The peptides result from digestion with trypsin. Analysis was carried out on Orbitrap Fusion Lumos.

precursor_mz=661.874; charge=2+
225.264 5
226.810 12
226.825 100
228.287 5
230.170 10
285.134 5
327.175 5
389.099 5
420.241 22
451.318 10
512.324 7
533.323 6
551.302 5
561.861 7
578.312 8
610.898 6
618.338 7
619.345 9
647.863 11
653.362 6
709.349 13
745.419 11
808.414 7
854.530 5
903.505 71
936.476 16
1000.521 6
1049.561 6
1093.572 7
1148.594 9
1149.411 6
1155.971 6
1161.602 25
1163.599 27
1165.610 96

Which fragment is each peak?
903.505 -> y8 | 420.241 -> b1 +(+304.21)-N(+0.98) | 578.312 -> b3 +SA | 709.349 -> b4 +M | 808.414 -> b5 +V | 936.476 -> b6 +Q | 1049.561 -> b7 +L | 653.362 -> p-17^2

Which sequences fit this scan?
(+304.21)-N(+0.98)SAMVQLVR
Conf.: confident, 99%
Could also be: none

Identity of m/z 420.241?
The annotation at m/z 420.241 is b1, which stands for the first residue (N), charge 1+.

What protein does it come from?
Bdellovibrio beta-sandwich domain-containing protein (Bd1859, Q6MLZ4), residues 426 to 434.

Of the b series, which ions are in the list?
b1, b3, b4, b5, b6 and b7.